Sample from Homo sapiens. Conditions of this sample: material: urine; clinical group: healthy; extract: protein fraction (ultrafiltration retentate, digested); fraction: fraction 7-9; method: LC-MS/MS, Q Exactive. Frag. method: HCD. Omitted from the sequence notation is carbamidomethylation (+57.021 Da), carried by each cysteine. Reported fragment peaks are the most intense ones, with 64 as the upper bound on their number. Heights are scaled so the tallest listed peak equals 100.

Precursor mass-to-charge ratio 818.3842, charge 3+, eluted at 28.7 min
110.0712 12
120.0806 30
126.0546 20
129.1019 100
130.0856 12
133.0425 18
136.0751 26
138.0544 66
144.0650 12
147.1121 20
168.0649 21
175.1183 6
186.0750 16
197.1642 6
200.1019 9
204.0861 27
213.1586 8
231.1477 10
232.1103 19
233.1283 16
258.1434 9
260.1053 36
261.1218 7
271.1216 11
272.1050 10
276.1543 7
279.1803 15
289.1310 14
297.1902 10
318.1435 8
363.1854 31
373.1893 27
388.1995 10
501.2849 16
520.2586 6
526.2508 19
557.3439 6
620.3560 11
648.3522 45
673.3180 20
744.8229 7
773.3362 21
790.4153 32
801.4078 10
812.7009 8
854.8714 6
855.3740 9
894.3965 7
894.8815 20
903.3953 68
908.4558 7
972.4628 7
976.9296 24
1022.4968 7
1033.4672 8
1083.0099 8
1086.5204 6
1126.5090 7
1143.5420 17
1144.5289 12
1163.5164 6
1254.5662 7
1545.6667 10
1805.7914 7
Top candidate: KCVLFPYGGCQGNGNKFYSEK
Estimated confidence: firm
Mods: only the fixed ones; Elemental formula: C109H161N29O32S2; Bond coverage: 17 of 20; Source protein: Protein AMBP (AMBP, P02760)
What each peak is: {"y1-H2O": 129.1019, "y16^2+": 903.3953, "b5": 648.3522, "int. CV": 260.1053, "y3": 363.1854, "F immonium": 120.0806, "int. CVL": 373.1893, "Y immonium": 136.0751, "y17^2+": 976.9296, "y14^2+": 773.3362, "y1": 147.1121, "y16-NH3^2+": 894.8815, "y5": 673.3180, "int. CV-CO": 232.1103, "y4": 526.2508, "C(cam) immonium": 133.0425, "y10": 1143.5420, "b4": 501.2849, "int. PY-CO": 233.1283, "b2": 289.1310, "y1-NH3": 130.0856, "b2-H2O": 271.1216, "a5": 620.3560, "b2-NH3": 272.1050, "b3": 388.1995, "y6": 801.4078, "y14": 1545.6667, "y2-H2O": 258.1434, "y15^2+ isotope": 855.3740, "int. PYG": 318.1435, "y19^2+": 1083.0099, "int. VL": 213.1586, "precursor-NH3^3+": 812.7009, "y18^2+": 1033.4672, "y2": 276.1543, "int. PY": 261.1218, "y11-NH3": 1254.5662, "y13^2+": 744.8229, "b9": 1022.4968, "y10-NH3": 1126.5090, "y8": 972.4628, "y16": 1805.7914, "y16-H2O^2+": 894.3965, "b7": 908.4558, "int. CVLF": 520.2586, "y15^2+": 854.8714, "y9": 1086.5204}